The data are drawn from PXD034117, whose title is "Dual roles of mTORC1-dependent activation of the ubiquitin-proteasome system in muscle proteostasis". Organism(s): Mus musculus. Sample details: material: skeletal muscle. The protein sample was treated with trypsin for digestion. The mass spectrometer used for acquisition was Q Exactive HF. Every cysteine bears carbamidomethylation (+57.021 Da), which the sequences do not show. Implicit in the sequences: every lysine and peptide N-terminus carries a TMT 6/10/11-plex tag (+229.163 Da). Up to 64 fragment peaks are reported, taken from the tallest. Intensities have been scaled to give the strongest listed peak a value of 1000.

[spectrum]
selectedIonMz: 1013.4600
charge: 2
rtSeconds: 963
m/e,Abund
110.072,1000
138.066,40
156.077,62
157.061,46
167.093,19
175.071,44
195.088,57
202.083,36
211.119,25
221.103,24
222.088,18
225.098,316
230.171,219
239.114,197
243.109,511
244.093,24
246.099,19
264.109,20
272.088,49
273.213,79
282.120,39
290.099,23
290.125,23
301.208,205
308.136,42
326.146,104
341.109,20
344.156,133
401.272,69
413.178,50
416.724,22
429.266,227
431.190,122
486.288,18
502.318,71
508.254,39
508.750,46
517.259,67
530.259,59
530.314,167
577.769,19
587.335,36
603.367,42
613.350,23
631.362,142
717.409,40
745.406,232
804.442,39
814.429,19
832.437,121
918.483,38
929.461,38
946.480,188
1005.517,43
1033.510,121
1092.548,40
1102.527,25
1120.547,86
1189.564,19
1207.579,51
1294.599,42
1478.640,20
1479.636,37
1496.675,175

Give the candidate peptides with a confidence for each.
AQTTNSNSSSSSDVSTHS, probability 90%

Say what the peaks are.
110.07 = Imm-H, 157.06 = internal SS-H2O, 175.07 = internal SS, 202.08 = internal NS, 211.12 = internal TH-CO, 221.10 = internal TH-H2O, 225.10 = y2-H2O, 230.17 = intact tag, 239.11 = internal TH, 243.11 = y2, 272.09 = internal SSD-H2O, 273.21 = a1, 290.10 = internal SSD, 301.21 = b1, 326.15 = y3-H2O, 344.16 = y3, 401.27 = a2, 413.18 = y4-H2O, 429.27 = b2, 431.19 = y4, 502.32 = a3, 530.26 = y5, 530.31 = b3, 603.37 = a4, 613.35 = b4-H2O, 631.36 = b4, 717.41 = a5, 745.41 = b5, 804.44 = a6, 814.43 = b6-H2O, 832.44 = b6, 918.48 = a7, 929.46 = b7-NH3, 946.48 = b7, 1005.52 = a8, 1033.51 = b8, 1092.55 = a9, 1102.53 = b9-H2O, 1120.55 = b9, 1189.56 = b10-H2O, 1207.58 = b10, 1294.60 = b11, 1479.64 = b13-NH3, 1496.68 = b13

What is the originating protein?
CLIP-associating protein 1 (Clasp1, Q80TV8), residues 1518 to 1535.

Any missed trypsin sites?
The peptide contains none.